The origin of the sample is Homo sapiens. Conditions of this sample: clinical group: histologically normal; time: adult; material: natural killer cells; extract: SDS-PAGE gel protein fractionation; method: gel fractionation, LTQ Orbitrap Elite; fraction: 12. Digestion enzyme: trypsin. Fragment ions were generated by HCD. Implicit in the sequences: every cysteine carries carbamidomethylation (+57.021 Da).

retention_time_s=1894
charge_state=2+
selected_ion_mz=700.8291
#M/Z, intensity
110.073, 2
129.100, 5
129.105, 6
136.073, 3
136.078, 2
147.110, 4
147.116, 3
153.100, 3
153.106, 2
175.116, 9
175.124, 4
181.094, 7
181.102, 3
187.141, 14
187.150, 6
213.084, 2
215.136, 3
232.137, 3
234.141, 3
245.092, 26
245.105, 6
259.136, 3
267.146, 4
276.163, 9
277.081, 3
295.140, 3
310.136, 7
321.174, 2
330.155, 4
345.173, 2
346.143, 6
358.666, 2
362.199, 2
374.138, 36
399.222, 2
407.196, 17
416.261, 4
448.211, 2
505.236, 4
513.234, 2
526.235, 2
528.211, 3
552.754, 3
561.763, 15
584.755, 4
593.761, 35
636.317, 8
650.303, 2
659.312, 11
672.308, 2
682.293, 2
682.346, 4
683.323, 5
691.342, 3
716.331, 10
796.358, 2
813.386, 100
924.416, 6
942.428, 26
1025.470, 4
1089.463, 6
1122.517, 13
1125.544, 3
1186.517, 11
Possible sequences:
- TLPM[Oxidation]EPGPGGSEGR (prob. 0.99)
Modifications: oxidation on M4
Formula: C57H93N17O22S
Mass error: +2.5 ppm
Explained intensity: 67%
Protein match: T-box transcription factor TBX21 (TBX21, Q9UL17)
Observed mass: 1399.644 Da
Fragment annotation:
175.116	y1
232.137	y2
448.211	y4
505.236	y5
659.312	y7
330.155	y7++
716.331	y8
358.666	y8++
813.386	y9
407.196	y9++
942.428	y10
1089.463	y11
1186.517	y12
593.761	y12++
650.303	y13++
215.136	b2
796.358	y9-NH3
924.416	y10-H2O
1025.470	y11-CH4SO
1122.517	y12-CH4SO
561.763	y12-CH4SO++
584.755	y12-H2O++
187.141	a2
374.138	internal PM[Oxidation]E
528.211	internal PM[Oxidation]EPG